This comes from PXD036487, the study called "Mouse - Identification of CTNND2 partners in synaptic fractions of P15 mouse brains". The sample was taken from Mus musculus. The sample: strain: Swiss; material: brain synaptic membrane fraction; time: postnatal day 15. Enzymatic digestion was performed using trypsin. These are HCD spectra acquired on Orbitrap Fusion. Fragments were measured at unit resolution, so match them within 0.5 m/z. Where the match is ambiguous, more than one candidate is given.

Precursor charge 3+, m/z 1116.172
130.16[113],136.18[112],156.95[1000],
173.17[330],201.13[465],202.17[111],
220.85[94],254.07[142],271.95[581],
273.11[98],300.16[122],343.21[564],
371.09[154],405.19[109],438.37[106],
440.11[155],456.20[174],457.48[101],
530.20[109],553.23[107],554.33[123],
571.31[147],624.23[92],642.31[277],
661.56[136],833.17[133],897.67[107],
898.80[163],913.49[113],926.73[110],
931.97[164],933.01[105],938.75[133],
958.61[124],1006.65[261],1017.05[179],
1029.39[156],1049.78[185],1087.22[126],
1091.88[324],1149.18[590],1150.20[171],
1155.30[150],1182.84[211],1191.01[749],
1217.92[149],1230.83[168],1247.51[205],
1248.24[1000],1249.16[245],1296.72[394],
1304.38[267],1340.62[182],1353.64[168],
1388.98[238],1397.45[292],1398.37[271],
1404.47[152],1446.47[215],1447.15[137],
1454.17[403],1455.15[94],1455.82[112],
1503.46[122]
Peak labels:
* 958.61 = y7
* 661.56 = y10^2
* 1091.88 = y17^2
* 1149.18 = y18^2
* 1296.72 = y20^2
* 1388.98 = y22^2
* 1446.47 = y23^2
* 1049.78 = y26^3
* 1087.22 = y27^3
* 201.13 = b2
* 271.95 = b3
* 343.21 = b4
* 456.20 = b5
* 571.31 = b6
* 642.31 = b7
* 1191.01 = y19-H3PO4^2
* 1247.51 = y20-H3PO4^2
* 1454.17 = y24-H3PO4^2
* 254.07 = b3-H2O
* 553.23 = b6-H2O
* 624.23 = b7-H2O
* 173.17 = a2
* 136.18 = immonium Y
Potential peptides:
1. SLAALDALNT[+79.9663]DDENDEEEYEAWKVRELK	95%
PTMs: phosphorylation on T10; Elemental formula: C140H217N36O57P; Theoretical neutral mass: 3345.4926 Da; Matched intensity: 46%; Bond coverage: 12 of 27; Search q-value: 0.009; Taxon: Mus musculus; Order not fixed by the main ion series: N9-T10, D12-E18, Y19-A21, W22-K28